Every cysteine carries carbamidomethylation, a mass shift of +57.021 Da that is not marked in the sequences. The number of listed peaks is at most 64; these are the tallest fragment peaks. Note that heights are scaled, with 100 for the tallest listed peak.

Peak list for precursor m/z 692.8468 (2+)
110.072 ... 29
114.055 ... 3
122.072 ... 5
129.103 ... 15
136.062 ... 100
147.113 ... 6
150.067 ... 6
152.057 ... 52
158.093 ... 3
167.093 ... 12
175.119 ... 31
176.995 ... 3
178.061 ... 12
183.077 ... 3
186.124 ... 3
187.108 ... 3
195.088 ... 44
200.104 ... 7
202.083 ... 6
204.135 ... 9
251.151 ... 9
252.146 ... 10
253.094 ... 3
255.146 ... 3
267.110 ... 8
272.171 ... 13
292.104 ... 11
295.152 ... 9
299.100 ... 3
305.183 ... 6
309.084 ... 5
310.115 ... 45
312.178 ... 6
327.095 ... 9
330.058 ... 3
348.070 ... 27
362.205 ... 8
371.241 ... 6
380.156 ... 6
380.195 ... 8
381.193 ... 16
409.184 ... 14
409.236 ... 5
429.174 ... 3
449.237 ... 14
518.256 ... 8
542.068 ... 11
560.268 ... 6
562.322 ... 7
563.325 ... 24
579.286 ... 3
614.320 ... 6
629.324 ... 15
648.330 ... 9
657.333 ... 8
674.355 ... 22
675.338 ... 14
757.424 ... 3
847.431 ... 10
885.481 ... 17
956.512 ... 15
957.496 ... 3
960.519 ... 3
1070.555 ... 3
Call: (ac)-ASNNAGAKEEVPR
Confidence: very high, 99%
Mods: acetylation on the N-terminus; Theoretical neutral mass: 1383.6743 Da; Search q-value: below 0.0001; Protein match: Peroxin (pex19, Q1K773); Residues: 2-14; Stretches of unproven order: S2-N3, G6-A7
Ion assignments:
110.072 ... 29 (none)
114.055 ... 3 (b1)
122.072 ... 5 (none)
129.103 ... 15 (none)
136.062 ... 100 (none)
147.113 ... 6 (none)
150.067 ... 6 (none)
152.057 ... 52 (none)
158.093 ... 3 (y1-NH3)
167.093 ... 12 (none)
175.119 ... 31 (y1)
176.995 ... 3 (none)
178.061 ... 12 (none)
183.077 ... 3 (b2-H2O)
186.124 ... 3 (none)
187.108 ... 3 (none)
195.088 ... 44 (none)
200.104 ... 7 (none)
202.083 ... 6 (none)
204.135 ... 9 (none)
251.151 ... 9 (none)
252.146 ... 10 (none)
253.094 ... 3 (none)
255.146 ... 3 (y2-NH3)
267.110 ... 8 (none)
272.171 ... 13 (y2)
292.104 ... 11 (none)
295.152 ... 9 (none)
299.100 ... 3 (none)
305.183 ... 6 (none)
309.084 ... 5 (none)
310.115 ... 45 (none)
312.178 ... 6 (none)
327.095 ... 9 (none)
330.058 ... 3 (none)
348.070 ... 27 (none)
362.205 ... 8 (none)
371.241 ... 6 (y3)
380.156 ... 6 (none)
380.195 ... 8 (none)
381.193 ... 16 (none)
409.184 ... 14 (none)
409.236 ... 5 (none)
429.174 ... 3 (b4)
449.237 ... 14 (none)
518.256 ... 8 (none)
542.068 ... 11 (none)
560.268 ... 6 (none)
562.322 ... 7 (none)
563.325 ... 24 (none)
579.286 ... 3 (none)
614.320 ... 6 (none)
629.324 ... 15 (y5)
648.330 ... 9 (none)
657.333 ... 8 (none)
674.355 ... 22 (none)
675.338 ... 14 (none)
757.424 ... 3 (y6)
847.431 ... 10 (none)
885.481 ... 17 (y8)
956.512 ... 15 (y9)
957.496 ... 3 (none)
960.519 ... 3 (none)
1070.555 ... 3 (y10)

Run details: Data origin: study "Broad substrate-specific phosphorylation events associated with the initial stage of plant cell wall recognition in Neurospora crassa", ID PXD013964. The sample is from Neurospora crassa. The sample: strain: FGSC 2489; genotype: wild type; medium: Vogel's salts, pre-grown on 2% sucrose; treatment: D-galacturonic acid + L-rhamnose; dose: 1 mM each; time: 2 minute. Digestion protease: trypsin. MS/MS acquired on Q Exactive.